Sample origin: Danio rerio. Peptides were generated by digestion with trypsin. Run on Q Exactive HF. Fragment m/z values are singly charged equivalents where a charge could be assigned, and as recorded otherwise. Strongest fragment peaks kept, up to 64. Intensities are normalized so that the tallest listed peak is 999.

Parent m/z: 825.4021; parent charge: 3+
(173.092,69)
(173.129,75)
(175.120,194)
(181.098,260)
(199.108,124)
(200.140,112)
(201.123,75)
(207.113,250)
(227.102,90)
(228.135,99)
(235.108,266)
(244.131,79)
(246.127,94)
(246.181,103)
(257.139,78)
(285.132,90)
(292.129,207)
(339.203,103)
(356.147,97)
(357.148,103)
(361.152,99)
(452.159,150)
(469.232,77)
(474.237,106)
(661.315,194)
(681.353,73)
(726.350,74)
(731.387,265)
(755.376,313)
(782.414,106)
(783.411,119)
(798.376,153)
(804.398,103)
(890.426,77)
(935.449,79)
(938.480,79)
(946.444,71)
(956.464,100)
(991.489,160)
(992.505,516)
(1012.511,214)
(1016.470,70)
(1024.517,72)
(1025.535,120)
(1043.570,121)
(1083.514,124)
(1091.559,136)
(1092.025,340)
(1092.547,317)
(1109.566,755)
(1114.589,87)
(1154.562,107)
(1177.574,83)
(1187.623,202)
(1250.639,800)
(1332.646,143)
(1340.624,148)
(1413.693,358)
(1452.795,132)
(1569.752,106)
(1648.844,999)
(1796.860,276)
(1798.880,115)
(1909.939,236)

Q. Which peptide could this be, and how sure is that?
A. YQC(cam)IINLTQYADHVHQLSDR (prob. 99%)

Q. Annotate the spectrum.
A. y1 at 175.120, b2 at 292.129, b3 at 452.159, y12-NH3++ at 726.350, y6 at 755.376, y15-NH3++ at 890.426, y8 at 991.489, y18-NH3++ at 1083.514, y18++ at 1092.025, y10 at 1177.574, y11 at 1340.624, y13 at 1569.752, y15 at 1796.860, y16 at 1909.939

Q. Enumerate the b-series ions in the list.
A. b2 and b3.

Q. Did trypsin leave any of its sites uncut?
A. None present.